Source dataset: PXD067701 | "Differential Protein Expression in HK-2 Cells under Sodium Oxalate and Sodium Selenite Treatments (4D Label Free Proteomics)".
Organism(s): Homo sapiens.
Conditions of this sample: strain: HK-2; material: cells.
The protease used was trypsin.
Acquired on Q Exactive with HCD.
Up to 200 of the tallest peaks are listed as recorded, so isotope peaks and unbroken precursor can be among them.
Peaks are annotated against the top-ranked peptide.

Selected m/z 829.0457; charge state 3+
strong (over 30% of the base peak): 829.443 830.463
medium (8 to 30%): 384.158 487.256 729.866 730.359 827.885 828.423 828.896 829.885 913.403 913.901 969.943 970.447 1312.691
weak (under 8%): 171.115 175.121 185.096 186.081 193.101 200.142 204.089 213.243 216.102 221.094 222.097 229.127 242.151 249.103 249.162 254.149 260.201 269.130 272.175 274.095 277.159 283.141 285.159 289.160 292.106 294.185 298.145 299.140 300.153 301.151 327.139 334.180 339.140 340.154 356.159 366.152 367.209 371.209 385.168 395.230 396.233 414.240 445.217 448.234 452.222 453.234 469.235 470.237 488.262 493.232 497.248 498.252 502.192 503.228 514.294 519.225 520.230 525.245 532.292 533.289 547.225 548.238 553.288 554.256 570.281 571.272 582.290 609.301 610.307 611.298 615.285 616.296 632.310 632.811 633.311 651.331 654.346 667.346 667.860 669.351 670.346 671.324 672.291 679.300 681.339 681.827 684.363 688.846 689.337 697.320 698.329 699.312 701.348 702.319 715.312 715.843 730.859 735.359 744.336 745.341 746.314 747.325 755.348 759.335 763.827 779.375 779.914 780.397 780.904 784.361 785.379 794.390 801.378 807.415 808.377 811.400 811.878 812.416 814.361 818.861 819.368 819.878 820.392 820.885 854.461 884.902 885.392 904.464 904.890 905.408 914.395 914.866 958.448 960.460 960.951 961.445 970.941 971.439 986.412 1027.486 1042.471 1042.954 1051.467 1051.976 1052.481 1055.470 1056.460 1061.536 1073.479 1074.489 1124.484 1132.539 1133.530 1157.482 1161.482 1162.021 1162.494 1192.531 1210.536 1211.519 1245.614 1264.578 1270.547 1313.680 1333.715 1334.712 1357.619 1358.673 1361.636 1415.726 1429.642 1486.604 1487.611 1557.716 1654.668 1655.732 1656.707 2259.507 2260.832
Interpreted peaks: 294.185 -> y2 +FK, 395.230 -> y3 +T, 532.292 -> y4 +H, 669.351 -> y5 +H, 784.361 -> y6 +D, 958.448 -> y8 +SS, 1073.479 -> y9 +D, 1210.536 -> y10 +H, 1357.619 -> y11 +F, 679.300 -> y11^2, 884.902 -> y15^2, 913.403 -> y16^2 +G, 969.943 -> y17^2 +L, 1051.467 -> y18^2 +Y, 221.094 -> b2 +YG, 384.158 -> b3 +Y, 547.225 -> b4 +Y, 277.159 -> y2-NH3, 651.331 -> y5-H2O, 1055.470 -> y9-H2O, 1192.531 -> y10-H2O, 818.861 -> y14-H2O^2, 904.890 -> y16-NH3^2, 961.445 -> y17-NH3^2, 1042.471 -> y18-H2O^2, 1042.954 -> y18-NH3^2, 1124.484 -> y19-NH3^2, 366.152 -> b3-H2O, 699.312 -> b6-H2O, 814.361 -> b7-NH3, 1161.482 -> b20-NH3^2, 193.101 -> a2, 356.159 -> a3, 519.225 -> a4, 283.141 -> internal-NPA, 285.159 -> internal-LGN, 298.145 -> internal-PAE, 334.180 -> internal-YLG, 222.097 -> b2 iso1, 396.233 -> y3 iso1, 520.230 -> a4 iso1, 819.368 -> y14-H2O^2 iso1, 913.901 -> y16^2 iso1, 914.395 -> y16^2 iso2, 970.447 -> y17^2 iso1, 970.941 -> y17^2 iso2, 971.439 -> y17^2 iso3, 1051.976 -> y18^2 iso1, 1052.481 -> y18^2 iso2, 1074.489 -> y9 iso1
Leading candidate: YGYYLGNPAEFHDSSDHHTFK [almost certain, 99%]
Modifications: none
Molecular formula: C114H149N29O35
Precursor error: +15.4 ppm
Intensity explained: 27%
Cleavages seen: 14 of 20
Organism: Homo sapiens
Stretches of unproven order: Y1-G2, N7-E10, F20-K21